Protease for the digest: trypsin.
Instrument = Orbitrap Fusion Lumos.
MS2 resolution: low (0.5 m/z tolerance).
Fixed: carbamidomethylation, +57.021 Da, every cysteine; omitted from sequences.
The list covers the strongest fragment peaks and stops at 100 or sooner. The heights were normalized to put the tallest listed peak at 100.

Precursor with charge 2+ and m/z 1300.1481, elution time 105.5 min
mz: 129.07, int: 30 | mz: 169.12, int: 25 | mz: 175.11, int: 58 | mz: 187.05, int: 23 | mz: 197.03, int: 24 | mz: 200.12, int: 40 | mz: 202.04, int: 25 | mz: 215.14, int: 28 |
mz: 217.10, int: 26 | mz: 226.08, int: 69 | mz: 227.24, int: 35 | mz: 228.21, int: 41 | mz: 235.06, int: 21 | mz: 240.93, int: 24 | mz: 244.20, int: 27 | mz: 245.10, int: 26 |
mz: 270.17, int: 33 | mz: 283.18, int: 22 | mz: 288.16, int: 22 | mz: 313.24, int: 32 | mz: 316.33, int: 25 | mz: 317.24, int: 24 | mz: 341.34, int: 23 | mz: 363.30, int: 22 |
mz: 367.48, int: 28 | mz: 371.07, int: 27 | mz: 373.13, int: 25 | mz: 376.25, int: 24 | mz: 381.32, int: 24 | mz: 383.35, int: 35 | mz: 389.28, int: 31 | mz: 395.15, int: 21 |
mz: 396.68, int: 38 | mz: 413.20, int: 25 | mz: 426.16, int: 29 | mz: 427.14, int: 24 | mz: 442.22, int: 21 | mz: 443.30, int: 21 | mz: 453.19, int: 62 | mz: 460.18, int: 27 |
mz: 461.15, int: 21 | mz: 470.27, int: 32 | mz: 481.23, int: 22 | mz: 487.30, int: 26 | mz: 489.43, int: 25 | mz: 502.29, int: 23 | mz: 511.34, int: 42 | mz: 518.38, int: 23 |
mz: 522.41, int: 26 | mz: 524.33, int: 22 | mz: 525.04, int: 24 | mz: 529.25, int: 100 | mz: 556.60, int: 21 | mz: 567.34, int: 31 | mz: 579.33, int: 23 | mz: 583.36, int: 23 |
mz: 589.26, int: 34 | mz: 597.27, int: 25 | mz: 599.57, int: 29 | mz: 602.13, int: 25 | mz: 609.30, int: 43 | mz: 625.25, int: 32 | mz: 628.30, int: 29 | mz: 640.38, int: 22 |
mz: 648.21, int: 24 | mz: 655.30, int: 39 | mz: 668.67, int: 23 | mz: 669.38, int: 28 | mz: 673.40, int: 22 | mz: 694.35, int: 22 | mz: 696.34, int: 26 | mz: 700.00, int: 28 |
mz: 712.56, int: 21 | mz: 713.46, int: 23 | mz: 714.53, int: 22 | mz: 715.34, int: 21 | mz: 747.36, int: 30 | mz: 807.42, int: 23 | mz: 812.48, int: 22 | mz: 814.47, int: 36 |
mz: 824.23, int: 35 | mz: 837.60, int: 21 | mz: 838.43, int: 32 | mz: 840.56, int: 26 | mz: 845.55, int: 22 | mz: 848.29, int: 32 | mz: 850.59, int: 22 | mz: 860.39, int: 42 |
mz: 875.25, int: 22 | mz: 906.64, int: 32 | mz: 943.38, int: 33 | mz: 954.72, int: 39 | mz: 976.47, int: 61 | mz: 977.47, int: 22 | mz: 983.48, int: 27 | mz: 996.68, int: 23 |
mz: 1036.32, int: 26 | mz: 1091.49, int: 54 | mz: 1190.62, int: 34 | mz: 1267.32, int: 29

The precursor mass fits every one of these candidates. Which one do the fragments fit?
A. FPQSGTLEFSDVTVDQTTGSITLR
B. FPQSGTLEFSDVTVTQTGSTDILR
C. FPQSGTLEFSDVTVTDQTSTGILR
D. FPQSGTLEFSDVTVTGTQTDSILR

A: FPQSGTLEFSDVTVDQTTGSITLR. In terms of matched b and y ions, the counts are 15 for A, 9 for B, 11 for C and 9 for D.

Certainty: high
Fragment ions: y9 = 976.47, y1 = 175.11, y10 = 1091.49, b8 = 860.39, y5 = 589.26, y11 = 1190.62, y2-H2O = 270.17, y3 = 389.28, y7 = 747.36, y6-H2O = 628.30, b4 = 460.18, b2 = 245.10, a2 = 217.10, b3 = 373.13, y4 = 502.29, y9+i = 977.47, y2 = 288.16, b4-H2O = 442.22